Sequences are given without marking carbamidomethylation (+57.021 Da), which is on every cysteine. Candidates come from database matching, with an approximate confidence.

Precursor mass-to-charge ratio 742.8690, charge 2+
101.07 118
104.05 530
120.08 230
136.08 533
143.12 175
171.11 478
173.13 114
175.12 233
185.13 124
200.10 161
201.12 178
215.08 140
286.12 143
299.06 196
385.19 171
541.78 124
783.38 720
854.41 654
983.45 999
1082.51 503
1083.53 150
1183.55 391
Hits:
  VAMTVEAPNYYAR | probable, 90%
Modified residues: none
Chemical formula: C66H101N17O20S
Precursor error: +7.1 ppm
Matched intensity: 80%
Bonds covered: 7 of 12
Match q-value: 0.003
Marked peaks: 104.05 [imm M] | 136.08 [imm Y] | 143.12 [a2+] | 171.11 [b2+] | 173.13 [TV-CO internal] | 175.12 [y1+] | 201.12 [TV internal] | 385.19 [b4-H2O+] | 783.38 [y6+] | 854.41 [y7+] | 983.45 [y8+] | 1082.51 [y9+] | 1183.55 [y10+]

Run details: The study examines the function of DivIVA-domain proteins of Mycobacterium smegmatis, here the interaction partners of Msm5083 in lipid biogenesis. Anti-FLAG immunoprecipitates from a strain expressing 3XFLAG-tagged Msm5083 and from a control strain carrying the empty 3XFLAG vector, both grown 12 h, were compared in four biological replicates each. The protease here was trypsin. Instrument: orbitrap; fragmentation: HCD.